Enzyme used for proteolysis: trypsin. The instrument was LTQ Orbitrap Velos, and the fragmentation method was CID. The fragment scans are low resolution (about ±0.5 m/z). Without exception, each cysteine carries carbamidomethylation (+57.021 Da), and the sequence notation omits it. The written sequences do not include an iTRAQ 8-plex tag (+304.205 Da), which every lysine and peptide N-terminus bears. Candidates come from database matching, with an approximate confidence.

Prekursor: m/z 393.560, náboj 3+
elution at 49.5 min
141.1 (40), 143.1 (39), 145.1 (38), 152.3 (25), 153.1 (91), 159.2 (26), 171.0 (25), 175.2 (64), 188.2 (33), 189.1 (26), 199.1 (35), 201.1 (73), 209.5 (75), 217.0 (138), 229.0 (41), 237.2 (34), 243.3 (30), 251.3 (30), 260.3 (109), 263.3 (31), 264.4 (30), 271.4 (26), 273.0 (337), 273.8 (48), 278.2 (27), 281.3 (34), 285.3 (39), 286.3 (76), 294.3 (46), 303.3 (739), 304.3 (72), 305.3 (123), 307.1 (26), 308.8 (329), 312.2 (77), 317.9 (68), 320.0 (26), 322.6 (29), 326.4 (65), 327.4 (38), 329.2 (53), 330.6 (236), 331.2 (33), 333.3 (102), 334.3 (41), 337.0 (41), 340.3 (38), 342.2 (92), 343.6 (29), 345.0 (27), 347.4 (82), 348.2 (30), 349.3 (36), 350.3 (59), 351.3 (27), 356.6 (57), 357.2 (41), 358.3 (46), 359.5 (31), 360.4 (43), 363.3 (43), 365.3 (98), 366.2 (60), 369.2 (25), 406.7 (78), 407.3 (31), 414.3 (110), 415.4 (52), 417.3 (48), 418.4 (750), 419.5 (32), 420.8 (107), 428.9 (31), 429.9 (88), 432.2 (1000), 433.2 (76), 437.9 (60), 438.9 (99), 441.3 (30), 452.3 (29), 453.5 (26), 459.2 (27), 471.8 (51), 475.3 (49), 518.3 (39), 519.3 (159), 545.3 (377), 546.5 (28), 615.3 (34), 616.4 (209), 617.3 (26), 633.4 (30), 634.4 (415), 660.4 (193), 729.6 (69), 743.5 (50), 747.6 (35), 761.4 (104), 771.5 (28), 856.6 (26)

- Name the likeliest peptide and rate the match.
  1. LTDLEQR: 0.99

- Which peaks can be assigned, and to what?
  y1 175.2; y3++ 217.0; b2++ 260.3; y4++ 273.0; y2 303.3; y5++ 330.6; b4-H2O++ 365.3; y3-H2O 414.3; b1 418.4; b1 iso1 419.5; b5-H2O++ 429.9; y3 432.2; y3 iso1 433.2; b5++ 438.9; b2 519.3; y4 545.3; y4 iso1 546.5; b3-H2O 616.4; b3-H2O iso1 617.3; b3 634.4; y5 660.4; y6 761.4

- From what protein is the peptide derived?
  1-phosphatidylinositol 4,5-bisphosphate phosphodiesterase gamma (Plcg1, A0A8I6ACY2, Rattus norvegicus), residues 204 to 210.

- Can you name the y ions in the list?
  y1, y2, y3, y4, y5 and y6.

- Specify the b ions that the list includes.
  b1, b2, b3 and b5.